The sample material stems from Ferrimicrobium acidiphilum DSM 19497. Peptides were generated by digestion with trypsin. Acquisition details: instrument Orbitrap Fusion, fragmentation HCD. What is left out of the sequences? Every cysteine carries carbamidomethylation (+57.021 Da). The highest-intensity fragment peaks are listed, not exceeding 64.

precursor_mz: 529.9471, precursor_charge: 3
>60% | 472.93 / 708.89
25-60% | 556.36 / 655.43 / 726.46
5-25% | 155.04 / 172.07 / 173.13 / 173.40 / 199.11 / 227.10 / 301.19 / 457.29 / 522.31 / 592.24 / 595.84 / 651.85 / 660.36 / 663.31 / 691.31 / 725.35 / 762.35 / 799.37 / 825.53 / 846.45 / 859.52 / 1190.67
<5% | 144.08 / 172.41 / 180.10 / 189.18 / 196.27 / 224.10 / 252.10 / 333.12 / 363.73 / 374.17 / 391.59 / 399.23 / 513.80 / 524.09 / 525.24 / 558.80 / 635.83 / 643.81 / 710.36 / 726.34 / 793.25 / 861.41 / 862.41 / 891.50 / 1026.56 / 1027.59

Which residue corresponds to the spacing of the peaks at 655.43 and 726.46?
Peak-to-peak difference 71.03; matches alanine (A), residue mass 71.04.

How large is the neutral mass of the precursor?
The expression (m/z − 1.00728) × 3 evaluates to 1586.819 Da.

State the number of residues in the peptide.
14 residues.

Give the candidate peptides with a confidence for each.
GNPEFW(+31.99)VAVVRPGK 0.90

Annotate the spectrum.
a(2): 144.08
b(2)-NH3: 155.04
b(2): 172.07
internal-PE-CO: 199.11
internal-PE: 227.10
b(3)-NH3: 252.10
y(3): 301.19
y(7)^2: 363.73
internal-PEF: 374.17
y(4): 457.29
y(12)^3: 472.93
y(9)^2: 522.31
y(5): 556.36
internal-PEFW(+31.99): 592.24
y(10)^2: 595.84
y(11)-NH3^2: 651.85
y(6): 655.43
y(11)^2: 660.36
internal-PEFW(+31.99)V: 691.31
y(12)^2: 708.89
y(7): 726.46
internal-PEFW(+31.99)VA: 762.35
y(8): 825.53
y(10): 1190.67